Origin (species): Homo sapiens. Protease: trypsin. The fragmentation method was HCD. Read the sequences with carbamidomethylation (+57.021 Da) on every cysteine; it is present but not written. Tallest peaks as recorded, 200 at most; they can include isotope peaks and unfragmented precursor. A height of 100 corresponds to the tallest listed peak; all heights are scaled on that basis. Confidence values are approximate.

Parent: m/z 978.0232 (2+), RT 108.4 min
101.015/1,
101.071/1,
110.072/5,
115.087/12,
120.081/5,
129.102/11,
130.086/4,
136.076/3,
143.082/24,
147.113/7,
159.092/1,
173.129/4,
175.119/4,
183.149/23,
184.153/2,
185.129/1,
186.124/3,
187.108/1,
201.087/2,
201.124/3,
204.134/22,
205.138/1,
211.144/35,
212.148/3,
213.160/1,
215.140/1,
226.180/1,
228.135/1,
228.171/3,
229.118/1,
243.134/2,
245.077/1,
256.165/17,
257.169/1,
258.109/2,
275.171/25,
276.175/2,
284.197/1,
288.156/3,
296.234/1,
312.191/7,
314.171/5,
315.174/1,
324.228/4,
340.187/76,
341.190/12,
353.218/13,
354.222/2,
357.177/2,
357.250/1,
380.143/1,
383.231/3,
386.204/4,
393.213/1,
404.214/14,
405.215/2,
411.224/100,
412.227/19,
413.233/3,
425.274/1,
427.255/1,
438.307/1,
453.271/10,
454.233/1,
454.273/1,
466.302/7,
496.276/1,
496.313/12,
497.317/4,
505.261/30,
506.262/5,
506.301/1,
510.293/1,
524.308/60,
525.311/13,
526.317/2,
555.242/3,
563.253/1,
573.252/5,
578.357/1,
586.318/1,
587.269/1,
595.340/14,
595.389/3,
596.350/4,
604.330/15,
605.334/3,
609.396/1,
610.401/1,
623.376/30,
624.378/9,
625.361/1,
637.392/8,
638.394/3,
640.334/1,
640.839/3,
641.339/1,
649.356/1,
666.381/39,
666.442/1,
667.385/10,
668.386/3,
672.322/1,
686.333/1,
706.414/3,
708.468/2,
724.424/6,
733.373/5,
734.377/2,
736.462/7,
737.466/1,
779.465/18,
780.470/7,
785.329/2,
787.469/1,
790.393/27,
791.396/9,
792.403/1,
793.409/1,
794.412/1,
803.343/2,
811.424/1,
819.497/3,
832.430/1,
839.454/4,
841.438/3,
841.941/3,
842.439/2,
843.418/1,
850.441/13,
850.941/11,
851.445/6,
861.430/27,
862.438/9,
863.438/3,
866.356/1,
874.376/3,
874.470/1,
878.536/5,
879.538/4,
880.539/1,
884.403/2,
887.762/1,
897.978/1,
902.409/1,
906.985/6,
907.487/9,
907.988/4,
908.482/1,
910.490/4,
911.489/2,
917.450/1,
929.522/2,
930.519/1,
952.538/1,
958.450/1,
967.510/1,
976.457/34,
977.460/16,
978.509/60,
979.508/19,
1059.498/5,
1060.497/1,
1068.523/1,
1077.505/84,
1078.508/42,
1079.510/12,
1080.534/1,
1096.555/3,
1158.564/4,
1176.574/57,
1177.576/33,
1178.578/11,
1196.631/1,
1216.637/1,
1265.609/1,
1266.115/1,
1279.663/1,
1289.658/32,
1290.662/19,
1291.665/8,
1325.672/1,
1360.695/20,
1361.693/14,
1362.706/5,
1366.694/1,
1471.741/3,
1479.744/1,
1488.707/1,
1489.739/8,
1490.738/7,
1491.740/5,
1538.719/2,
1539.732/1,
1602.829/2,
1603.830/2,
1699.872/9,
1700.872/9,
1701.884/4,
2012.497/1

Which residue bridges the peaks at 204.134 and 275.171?
Here the gap is 71.037, a match for alanine (A) with its residue mass of 71.037.

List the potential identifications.
(carb)-VLPLEALVTDAGEVTEAGK - 0.99

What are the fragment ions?
a1: 115.087
y1-H2O: 129.102
y1-NH3: 130.086
b1: 143.082
y1: 147.113
VT-CO internal: 173.129
LP-CO internal: 183.149
LP-CO internal iso1: 184.153
AL internal: 185.129
y2-H2O: 186.124
y2-NH3: 187.108
EA internal: 201.087
VT internal: 201.124
y2: 204.134
y2 iso1: 205.138
LP internal: 211.144
LP internal iso1: 212.148
LV internal: 213.160
LE-CO internal: 215.140
a2: 228.171
EV internal: 229.118
LE internal: 243.134
b2: 256.165
b2 iso1: 257.169
AGE internal: 258.109
y3: 275.171
y3 iso1: 276.175
ALV internal: 284.197
LEA internal: 314.171
LEA internal iso1: 315.174
LPL internal: 324.228
PLE internal: 340.187
PLE internal iso1: 341.190
b3: 353.218
b3 iso1: 354.222
AGEV internal: 357.177
y4-H2O: 386.204
y4: 404.214
y4 iso1: 405.215
PLEA internal: 411.224
PLEA internal iso1: 412.227
PLEA internal iso2: 413.233
LEAL internal: 427.255
a4: 438.307
LPLE internal: 453.271
LPLE internal iso1: 454.273
b4: 466.302
y5: 505.261
y5 iso1: 506.262
PLEAL internal: 524.308
PLEAL internal iso1: 525.311
PLEAL internal iso2: 526.317
y6-H2O: 586.318
b5: 595.340
y6: 604.330
y6 iso1: 605.334
PLEALV internal: 623.376
PLEALV internal iso1: 624.378
b6: 666.381
b6 iso1: 667.385
b6 iso2: 668.386
y7: 733.373
y7 iso1: 734.377
b7: 779.465
b7 iso1: 780.470
y8: 790.393
y8 iso1: 791.396
y8 iso2: 792.403
y17-H2O(2+): 841.438
y17-H2O(2+) iso1: 841.941
y17-H2O(2+) iso2: 842.439
y9-H2O: 843.418
y17(2+): 850.441
y17(2+) iso1: 850.941
y17(2+) iso2: 851.445
y9: 861.430
y9 iso1: 862.438
y9 iso2: 863.438
b8: 878.536
b8 iso1: 879.538
b8 iso2: 880.539
y18-H2O(2+): 897.978
y18(2+): 906.985
y18(2+) iso1: 907.487
y18(2+) iso2: 907.988
y18(2+) iso3: 908.482
y10-H2O: 958.450
y11-H2O: 1059.498
y11-H2O iso1: 1060.497
y11: 1077.505
y11 iso1: 1078.508
y11 iso2: 1079.510
y12-H2O: 1158.564
y12: 1176.574
y12 iso1: 1177.576
y12 iso2: 1178.578
y13: 1289.658
y13 iso1: 1290.662
y13 iso2: 1291.665
y14: 1360.695
y14 iso1: 1361.693
y14 iso2: 1362.706
y15: 1489.739
y15 iso1: 1490.738
y15 iso2: 1491.740
y16: 1602.829
y16 iso1: 1603.830
y17: 1699.872
y17 iso1: 1700.872
y17 iso2: 1701.884

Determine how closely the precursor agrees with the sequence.
Calculation gives m/z 978.0202, hence an error of +3.0 ppm.

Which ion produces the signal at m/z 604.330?
The ion y6 gives the peak at m/z 604.330; it corresponds to the last 6 residues (VTEAGK), charge 1+.

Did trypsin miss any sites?
Zero.